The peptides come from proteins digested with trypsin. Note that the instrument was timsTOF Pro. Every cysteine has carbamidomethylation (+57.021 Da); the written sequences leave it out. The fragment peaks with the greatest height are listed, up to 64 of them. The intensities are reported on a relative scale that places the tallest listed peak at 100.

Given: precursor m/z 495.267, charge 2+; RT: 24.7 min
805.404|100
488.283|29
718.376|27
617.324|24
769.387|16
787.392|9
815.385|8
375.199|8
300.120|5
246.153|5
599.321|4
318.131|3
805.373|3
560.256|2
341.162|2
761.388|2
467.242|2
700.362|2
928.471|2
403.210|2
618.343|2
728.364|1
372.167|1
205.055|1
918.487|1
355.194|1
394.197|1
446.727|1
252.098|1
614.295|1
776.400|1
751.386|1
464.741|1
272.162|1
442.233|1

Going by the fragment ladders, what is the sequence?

The precursor at m/z 495.267, charge 2+, has a neutral mass of 988.519 Da.

For the y series, read from the C-terminus and start from water plus a proton (19.018):
y2 246.153: +227.135 = a gap consistent with A + R, or L/I + N, or Q + V
y3 375.199: +129.046 = E
y4 488.283: +113.084 = L/I
y5 617.324: +129.041 = E
y6 718.376: +101.052 = T
y7 805.404: +87.028 = S
y8 918.487: +113.083 = L/I
What remains between the final y ion and the whole peptide (MH+)? 71.04 = A

These singly charged ions give only part of the sequence: ALSTELE[227.135 Da]. L stands for leucine or isoleucine, which have the same mass.

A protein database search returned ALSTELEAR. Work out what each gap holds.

AR weighs 227.138, for the gap of 227.135.
Peptide mass: 988.519 Da (calculated).

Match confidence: secure
Fragment matches: 246.153 (y2 +AR), 375.199 (y3 +E), 488.283 (y4 +L), 617.324 (y5 +E), 718.376 (y6 +T), 805.404 (y7 +S), 403.210 (y7^2), 918.487 (y8 +L), 272.162 (b3 +ALS), 599.321 (y5-H2O), 700.362 (y6-H2O), 787.392 (y7-H2O), 394.197 (y7-H2O^2), 355.194 (b4-H2O), 300.120 (int STE-H2O), 318.131 (int STE)